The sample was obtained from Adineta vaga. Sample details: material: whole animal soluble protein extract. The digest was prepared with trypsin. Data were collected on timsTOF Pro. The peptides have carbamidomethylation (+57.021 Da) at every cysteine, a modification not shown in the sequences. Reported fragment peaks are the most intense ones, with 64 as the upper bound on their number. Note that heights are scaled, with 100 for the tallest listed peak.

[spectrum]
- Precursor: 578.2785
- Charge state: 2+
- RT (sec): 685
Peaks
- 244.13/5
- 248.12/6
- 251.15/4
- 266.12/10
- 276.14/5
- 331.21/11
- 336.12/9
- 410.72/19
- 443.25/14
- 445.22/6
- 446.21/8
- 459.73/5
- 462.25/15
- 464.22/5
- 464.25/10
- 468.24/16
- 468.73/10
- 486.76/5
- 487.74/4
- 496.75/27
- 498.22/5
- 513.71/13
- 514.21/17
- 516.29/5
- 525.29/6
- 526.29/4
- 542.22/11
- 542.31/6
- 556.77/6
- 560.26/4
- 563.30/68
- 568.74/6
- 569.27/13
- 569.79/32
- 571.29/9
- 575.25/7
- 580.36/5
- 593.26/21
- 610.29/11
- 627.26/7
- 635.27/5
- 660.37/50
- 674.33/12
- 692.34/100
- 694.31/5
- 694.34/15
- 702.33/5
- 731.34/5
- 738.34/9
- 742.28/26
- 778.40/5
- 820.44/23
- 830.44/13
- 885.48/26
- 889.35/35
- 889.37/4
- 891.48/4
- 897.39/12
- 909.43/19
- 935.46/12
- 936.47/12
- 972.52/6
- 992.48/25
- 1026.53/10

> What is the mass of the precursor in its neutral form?
Neutral mass: 1154.542 Da; formula: (m/z − 1.00728) × 2.

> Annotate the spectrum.
331.21 [y3 +GVR], 462.25 [y4 +M], 563.30 [y5 +T], 692.34 [y6 +E], 820.44 [y7 +K], 410.72 [y7^2], 935.46 [y8 +D], 468.24 [y8^2], 992.48 [y9 +G], 496.75 [y9^2], 336.12 [b3 +YGD], 464.22 [b4 +K], 593.26 [b5 +E], 694.31 [b6 +T], 445.22 [y4-17], 674.33 [y6-18], 487.74 [y9-18^2], 446.21 [b4-18], 575.25 [b5-18], 569.27 [precursor-18^2], 244.13 [internal DK], 936.47 [y8 iso1]

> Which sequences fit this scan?
YGDKETMGVR (prob. 99%)

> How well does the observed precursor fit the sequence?
The computed m/z is 578.2768; the error is therefore +3.0 ppm.

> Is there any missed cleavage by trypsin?
1; cleavage was missed after K4.